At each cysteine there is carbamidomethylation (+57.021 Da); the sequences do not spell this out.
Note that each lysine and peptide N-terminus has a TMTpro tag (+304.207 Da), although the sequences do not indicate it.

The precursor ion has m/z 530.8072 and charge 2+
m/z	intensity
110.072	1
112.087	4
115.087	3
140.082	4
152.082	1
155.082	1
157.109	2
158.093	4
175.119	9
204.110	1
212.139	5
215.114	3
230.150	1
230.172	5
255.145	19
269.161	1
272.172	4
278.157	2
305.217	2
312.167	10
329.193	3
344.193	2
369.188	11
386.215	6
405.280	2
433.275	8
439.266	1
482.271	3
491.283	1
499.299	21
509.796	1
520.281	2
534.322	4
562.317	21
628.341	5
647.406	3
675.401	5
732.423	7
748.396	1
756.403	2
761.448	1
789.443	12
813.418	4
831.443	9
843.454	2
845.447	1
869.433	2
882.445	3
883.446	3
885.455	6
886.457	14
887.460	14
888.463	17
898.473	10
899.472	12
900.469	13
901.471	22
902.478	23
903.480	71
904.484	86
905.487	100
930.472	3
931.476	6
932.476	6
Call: QEIGGPR
Posterior probability: 0.99
Formula: C39[13C]7H78N12[15N]2O14
Mass error: +0.1 ppm
Matched intensity: 26%
Bond coverage: 6 of 6
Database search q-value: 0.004
Organism: Homo sapiens
Precursor neutral mass: 1059.600 Da
Order taken from the database: none
Fragment annotation: 175.119 -> y_1 | 272.172 -> y_2 | 329.193 -> y_3 | 386.215 -> y_4 | 499.299 -> y_5 | 628.341 -> y_6 | 433.275 -> b_1 | 562.317 -> b_2 | 675.401 -> b_3 | 732.423 -> b_4 | 789.443 -> b_5 | 157.109 -> y_1-H2O | 158.093 -> y_1-NH3 | 255.145 -> y_2-NH3 | 312.167 -> y_3-NH3 | 369.188 -> y_4-NH3 | 482.271 -> y_5-NH3 | 405.280 -> a_1 | 534.322 -> a_2 | 647.406 -> a_3 | 761.448 -> a_5 | 112.087 -> immonium R-NH3 | 305.217 -> intact tag

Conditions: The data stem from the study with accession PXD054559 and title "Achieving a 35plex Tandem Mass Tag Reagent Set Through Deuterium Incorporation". This one is from Homo sapiens. The peptides come from proteins digested with trypsin. Fragmented by HCD.